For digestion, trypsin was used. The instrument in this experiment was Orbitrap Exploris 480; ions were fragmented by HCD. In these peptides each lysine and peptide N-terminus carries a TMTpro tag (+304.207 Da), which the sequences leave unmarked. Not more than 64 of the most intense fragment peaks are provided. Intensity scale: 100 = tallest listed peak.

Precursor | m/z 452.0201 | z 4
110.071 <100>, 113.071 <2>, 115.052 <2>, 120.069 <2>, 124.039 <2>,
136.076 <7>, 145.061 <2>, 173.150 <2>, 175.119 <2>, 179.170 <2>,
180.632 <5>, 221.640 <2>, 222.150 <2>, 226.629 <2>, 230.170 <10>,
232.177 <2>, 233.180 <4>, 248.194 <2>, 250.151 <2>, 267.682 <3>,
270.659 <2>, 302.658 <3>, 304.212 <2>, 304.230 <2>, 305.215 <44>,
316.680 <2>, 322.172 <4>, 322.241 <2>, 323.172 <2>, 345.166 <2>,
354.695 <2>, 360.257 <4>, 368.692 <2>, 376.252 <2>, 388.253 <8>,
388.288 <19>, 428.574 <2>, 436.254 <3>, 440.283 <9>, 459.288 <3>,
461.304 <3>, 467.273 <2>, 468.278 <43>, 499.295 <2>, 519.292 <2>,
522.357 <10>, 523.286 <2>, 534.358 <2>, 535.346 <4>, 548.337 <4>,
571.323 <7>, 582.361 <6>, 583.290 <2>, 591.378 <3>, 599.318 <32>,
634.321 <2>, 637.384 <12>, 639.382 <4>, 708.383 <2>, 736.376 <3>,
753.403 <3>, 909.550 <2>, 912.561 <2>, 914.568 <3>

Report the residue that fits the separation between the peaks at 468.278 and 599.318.
Peak-to-peak difference 131.040; matches methionine (M), residue mass 131.040.

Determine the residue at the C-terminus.
K, lysine.

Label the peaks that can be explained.
y2 522.357, y3 637.384, y4(2+) 535.346, b1 468.278, b2 599.318, b3 736.376, b3(2+) 368.692, b5(3+) 428.574, a1 440.283, a2 571.323, a3 708.383, int. KD 548.337, Imm-H 110.071, Imm-Y 136.076, tag ion 305.215

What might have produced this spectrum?
YMHKDAK
Conf.: 99%
Alternative assignments: -